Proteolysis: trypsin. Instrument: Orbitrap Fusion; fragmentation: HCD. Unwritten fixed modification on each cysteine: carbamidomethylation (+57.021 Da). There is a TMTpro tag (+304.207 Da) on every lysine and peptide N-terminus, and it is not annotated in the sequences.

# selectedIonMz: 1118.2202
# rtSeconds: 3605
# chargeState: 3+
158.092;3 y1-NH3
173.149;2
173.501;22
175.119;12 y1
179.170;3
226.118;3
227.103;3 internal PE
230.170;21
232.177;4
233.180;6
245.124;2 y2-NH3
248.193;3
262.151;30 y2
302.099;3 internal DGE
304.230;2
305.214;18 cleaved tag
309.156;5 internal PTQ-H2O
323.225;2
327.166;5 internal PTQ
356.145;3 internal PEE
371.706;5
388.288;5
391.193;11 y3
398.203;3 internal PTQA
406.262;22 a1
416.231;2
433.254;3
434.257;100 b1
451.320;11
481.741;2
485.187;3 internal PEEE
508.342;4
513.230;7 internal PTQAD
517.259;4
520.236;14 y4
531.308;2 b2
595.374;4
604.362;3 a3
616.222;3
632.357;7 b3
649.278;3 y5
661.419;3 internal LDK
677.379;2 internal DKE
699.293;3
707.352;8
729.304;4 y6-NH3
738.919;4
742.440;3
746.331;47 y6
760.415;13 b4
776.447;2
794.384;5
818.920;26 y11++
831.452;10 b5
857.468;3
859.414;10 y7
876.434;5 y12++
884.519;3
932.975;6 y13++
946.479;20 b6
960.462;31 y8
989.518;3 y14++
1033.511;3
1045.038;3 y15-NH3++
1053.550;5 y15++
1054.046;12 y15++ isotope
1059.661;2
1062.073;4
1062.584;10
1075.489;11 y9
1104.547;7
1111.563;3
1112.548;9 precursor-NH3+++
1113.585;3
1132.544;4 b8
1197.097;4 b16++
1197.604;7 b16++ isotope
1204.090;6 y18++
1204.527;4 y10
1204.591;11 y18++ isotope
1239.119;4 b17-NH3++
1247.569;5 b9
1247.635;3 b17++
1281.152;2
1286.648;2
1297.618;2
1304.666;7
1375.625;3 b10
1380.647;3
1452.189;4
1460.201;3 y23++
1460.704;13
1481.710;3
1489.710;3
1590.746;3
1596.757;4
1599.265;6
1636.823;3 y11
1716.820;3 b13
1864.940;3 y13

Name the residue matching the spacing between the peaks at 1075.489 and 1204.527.
A difference of 129.038 is observed; it matches glutamate (E), residue mass 129.043.

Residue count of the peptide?
Length: 24 residues.

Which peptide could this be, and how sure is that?
EPTQADGEDQILDKEDTLPEEESR
Estimated confidence: 0.99
Alternative assignments: nothing close
Probable co-eluting peptide: TEGDSPAAALSPQMHQESVQQDFSGK [z=3] - y1 451.320 | y2 508.342 | y3 595.374 | b4 707.352 | y4 742.440 | b5 794.384 | y5 857.468 | b8 1033.511 | b9 1104.547 | y7 1113.585 | b11 1304.666